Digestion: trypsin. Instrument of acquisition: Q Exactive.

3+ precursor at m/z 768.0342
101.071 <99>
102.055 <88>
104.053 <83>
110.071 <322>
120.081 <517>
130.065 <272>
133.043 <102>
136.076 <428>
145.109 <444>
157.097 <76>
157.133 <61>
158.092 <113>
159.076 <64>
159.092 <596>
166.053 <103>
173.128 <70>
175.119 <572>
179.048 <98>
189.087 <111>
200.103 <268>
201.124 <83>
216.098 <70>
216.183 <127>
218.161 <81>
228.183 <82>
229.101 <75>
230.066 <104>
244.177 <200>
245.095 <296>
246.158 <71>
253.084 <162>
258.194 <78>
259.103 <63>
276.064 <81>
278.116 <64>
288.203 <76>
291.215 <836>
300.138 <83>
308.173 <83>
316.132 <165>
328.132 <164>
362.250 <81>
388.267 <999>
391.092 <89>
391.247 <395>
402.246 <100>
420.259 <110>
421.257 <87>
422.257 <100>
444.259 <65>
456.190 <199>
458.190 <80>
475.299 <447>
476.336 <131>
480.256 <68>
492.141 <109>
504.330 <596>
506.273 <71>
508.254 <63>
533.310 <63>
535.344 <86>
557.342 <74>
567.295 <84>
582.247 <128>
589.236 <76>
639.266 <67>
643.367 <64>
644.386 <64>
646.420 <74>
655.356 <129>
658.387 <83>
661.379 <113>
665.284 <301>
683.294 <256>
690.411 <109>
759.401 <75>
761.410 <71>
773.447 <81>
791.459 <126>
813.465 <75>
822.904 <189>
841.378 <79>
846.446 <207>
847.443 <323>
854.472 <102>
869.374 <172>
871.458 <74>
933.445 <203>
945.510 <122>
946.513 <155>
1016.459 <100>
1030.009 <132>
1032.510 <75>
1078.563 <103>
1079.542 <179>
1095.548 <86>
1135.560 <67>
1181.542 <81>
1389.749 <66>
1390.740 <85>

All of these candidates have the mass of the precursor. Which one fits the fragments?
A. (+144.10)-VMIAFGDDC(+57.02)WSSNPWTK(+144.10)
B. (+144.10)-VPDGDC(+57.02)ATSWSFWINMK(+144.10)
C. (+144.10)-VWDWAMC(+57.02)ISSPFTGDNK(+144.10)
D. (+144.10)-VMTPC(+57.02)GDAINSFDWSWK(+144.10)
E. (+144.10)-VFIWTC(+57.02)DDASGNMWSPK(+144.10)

E fits best. Series b and y, matched ions: 2 for A, 3 for B, 3 for C, 2 for D and 10 for E.

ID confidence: near certain
Marked peaks: 104.053 = immonium M | 120.081 = immonium F | 133.043 = immonium C(cam) | 145.109 = cleaved tag | 159.092 = immonium W | 216.098 = internal ASG | 216.183 = a1 | 244.177 = b1 | 259.103 = internal SGN | 291.215 = y1 | 388.267 = y2 | 391.092 = internal C(+57.02)DD | 391.247 = b2 | 475.299 = y3 | 476.336 = a3 | 492.141 = internal TC(+57.02)DD | 504.330 = b3 | 643.367 = y4-H2O | 661.379 = y4 | 690.411 = b4 | 773.447 = b5-H2O | 791.459 = b5 | 1032.510 = y8-H2O | 1181.542 = b8